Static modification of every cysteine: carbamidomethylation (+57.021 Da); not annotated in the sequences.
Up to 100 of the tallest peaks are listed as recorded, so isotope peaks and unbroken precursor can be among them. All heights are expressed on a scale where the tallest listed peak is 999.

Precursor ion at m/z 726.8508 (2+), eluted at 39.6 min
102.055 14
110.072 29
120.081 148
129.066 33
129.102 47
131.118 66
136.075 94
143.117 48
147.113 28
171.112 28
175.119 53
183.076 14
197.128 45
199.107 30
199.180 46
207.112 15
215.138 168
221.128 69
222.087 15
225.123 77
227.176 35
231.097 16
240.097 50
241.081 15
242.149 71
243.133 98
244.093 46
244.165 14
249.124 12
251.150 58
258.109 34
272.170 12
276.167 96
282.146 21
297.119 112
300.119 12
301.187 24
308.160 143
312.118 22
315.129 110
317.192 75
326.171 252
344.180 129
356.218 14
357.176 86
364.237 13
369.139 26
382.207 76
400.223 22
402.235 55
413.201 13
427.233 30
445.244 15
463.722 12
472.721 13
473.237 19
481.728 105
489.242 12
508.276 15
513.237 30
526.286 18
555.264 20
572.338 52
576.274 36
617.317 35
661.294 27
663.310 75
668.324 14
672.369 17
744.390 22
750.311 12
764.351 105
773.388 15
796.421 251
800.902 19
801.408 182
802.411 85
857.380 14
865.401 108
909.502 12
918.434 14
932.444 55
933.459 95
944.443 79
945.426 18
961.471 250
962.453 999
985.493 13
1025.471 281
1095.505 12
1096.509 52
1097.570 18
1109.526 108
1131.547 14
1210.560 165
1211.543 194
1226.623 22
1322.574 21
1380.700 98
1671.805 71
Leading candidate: EITFPTTSSGDAAR, confident
Chemical formula: C61H97N17O24
Monoisotopic mass: 1451.6892 Da
Error: -1.5 ppm
Bonds covered: 10 of 13
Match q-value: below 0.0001
Taxon: Sordaria macrospora
Neutral mass: 1451.687 Da
Order not fixed by the main ion series: E1-I2, G10-D11
Peak assignments:
- a1, 102.06
- imm(F), 120.08
- int PT-CO, 171.11
- y1, 175.12
- int PT, 199.11
- a2, 215.14
- int TF-CO, 221.13
- b2-H2O, 225.12
- b2, 243.13
- int GDA, 244.09
- int TF, 249.12
- int DAA, 258.11
- int GDAA, 315.13
- y3, 317.19
- b3-H2O, 326.17
- b3, 344.18
- y10-H2O++, 472.72
- b4-H2O, 473.24
- y10++, 481.73
- y5, 489.24
- y11++, 555.26
- y6, 576.27
- y7, 663.31
- y8, 764.35
- y9, 865.40
- y10-H2O, 944.44
- y10-NH3, 945.43
- y10, 962.45
- y11, 1109.53
- y12, 1210.56
Apparently also in the isolation window: IQDYMGGDGITGPK (2+, m/z 726.35): y1 147.11, b2 242.15, y2 244.17, y3 301.19, b3 357.18, y4 402.24, y6 572.34, y8 744.39, y9 801.41, y10 932.44

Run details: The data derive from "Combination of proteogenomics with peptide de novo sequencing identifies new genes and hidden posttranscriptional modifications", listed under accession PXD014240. Species: Sordaria macrospora. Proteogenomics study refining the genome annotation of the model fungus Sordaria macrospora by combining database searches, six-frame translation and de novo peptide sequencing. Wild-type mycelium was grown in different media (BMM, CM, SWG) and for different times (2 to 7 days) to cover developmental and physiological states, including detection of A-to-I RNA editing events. Recorded for this sample: strain: R19027 (wild type); genotype: wild type; genome: PRJNA391581; material: mycelium; time: 7 days; medium: BMM liquid medium; method: trypsin digestion, pH 8. The enzyme used for digestion was trypsin.